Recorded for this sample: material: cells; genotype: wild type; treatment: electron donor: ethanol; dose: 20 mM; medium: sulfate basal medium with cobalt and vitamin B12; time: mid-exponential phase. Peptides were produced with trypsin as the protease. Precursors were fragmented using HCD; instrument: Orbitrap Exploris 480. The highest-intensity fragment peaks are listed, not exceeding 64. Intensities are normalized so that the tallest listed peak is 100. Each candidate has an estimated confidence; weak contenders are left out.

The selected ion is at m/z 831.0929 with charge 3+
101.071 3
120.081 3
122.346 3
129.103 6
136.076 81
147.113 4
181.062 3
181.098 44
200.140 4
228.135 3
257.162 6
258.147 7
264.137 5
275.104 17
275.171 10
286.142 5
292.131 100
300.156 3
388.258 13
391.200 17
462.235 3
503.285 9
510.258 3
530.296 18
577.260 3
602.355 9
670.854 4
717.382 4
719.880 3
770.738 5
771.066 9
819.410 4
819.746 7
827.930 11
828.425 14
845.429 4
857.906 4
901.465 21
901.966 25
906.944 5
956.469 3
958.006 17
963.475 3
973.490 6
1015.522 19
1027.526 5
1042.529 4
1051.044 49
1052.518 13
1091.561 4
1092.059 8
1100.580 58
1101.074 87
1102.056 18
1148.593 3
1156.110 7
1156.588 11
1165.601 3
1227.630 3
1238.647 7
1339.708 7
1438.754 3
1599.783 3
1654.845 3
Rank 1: YQVADLFSEVTHKQQDVDIQK
Confidence in the match: 0.99
Also possible: -
Modified residues: none; Error: +7.1 ppm; Bond coverage: 17 of 20; Order not shown by the fragments: Y1-Q2, S8-E9, H12-K13
Peak identities: 101.071: imm(Q), 120.081: imm(F), 129.103: y1-H2O, 136.076: imm(Y), 147.113: y1, 200.140: internal-QV-CO, 228.135: internal-QV, 257.162: y2-H2O, 258.147: y2-NH3, 264.137: a2, 275.104: b2-NH3, 275.171: y2, 286.142: internal-VAD, 292.131: b2, 300.156: internal-ADL, 388.258: y3, 391.200: b3, 462.235: b4, 503.285: y4, 577.260: b5, 602.355: y5, 717.382: y6, 719.880: y12^2, 819.410: b7-H2O, 827.930: y14^2, 828.425: y7-NH3, 845.429: y7, 901.465: y15^2, 901.966: y15^2 iso1, 956.469: y8-NH3, 958.006: y16^2, 973.490: y8, 1015.522: y17^2, 1042.529: y18-NH3^2, 1051.044: y18^2, 1052.518: b18^2, 1091.561: y19-H2O^2, 1092.059: y19-NH3^2, 1100.580: y19^2, 1101.074: y19^2 iso1, 1156.110: y20-NH3^2, 1238.647: y10, 1339.708: y11, 1438.754: y12, 1654.845: y14